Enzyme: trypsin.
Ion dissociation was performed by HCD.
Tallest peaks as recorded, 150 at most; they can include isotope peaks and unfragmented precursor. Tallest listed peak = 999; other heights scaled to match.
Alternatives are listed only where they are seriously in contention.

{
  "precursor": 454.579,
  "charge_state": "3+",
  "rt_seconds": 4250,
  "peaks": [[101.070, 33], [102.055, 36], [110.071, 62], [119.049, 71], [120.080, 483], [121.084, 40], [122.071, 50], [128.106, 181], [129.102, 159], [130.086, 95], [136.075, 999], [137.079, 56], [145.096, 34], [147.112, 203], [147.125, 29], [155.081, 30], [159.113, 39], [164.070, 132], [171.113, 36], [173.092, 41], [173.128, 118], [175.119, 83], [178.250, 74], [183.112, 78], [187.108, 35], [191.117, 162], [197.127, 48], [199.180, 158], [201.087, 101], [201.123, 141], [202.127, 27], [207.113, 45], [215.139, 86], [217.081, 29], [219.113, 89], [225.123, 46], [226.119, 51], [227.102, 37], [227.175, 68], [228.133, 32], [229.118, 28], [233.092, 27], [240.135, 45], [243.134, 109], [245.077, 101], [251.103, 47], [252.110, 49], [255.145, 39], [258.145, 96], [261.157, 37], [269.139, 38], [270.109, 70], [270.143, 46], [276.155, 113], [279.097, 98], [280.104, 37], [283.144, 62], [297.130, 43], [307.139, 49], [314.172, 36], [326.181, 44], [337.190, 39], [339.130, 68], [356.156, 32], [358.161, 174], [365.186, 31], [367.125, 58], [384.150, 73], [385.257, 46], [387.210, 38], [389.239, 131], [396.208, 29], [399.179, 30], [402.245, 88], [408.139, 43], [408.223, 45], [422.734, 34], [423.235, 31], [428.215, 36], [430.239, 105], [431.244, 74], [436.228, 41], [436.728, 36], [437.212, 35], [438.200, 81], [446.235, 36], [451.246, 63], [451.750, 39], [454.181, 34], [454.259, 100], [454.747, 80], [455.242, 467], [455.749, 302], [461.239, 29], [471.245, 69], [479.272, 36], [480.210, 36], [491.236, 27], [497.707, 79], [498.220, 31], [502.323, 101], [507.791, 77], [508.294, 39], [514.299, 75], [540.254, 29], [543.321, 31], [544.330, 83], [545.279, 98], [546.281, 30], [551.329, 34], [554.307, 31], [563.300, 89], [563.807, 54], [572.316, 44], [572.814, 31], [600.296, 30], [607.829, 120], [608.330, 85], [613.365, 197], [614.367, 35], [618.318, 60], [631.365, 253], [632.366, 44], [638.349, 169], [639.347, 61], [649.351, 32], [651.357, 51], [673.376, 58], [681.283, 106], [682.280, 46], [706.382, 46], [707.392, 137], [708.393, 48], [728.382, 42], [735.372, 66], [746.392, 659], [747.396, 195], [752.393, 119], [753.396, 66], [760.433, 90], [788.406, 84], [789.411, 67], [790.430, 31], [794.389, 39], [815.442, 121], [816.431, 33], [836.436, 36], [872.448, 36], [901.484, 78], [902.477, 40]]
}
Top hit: FAELLDKHNFK - very high
Chemical formula: C64H96N16O17 | Monoisotopic mass: 1360.7139 Da | Explained intensity: 20% | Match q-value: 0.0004 | Residues whose order the peaks leave open: N9-F10
What each peak is: 147.112 y1, 408.223 y3, 545.279 y4, 673.376 y5, 337.190 y5²⁺, 788.406 y6, 901.484 y7, 451.246 y7²⁺, 507.791 y8²⁺, 572.316 y9²⁺, 607.829 y10²⁺, 219.113 b2, 461.239 b4, 129.102 y1-H2O, 130.086 y1-NH3, 563.300 y9-H2O²⁺, 191.117 a2, 102.055 E immonium, 110.071 H immonium, 120.080 F immonium, 121.084 F immonium iso1, 451.750 y7²⁺ iso1, 508.294 y8²⁺ iso1, 546.281 y4 iso1, 563.807 y9-H2O²⁺ iso1, 572.814 y9²⁺ iso1, 608.330 y10²⁺ iso1, 789.411 y6 iso1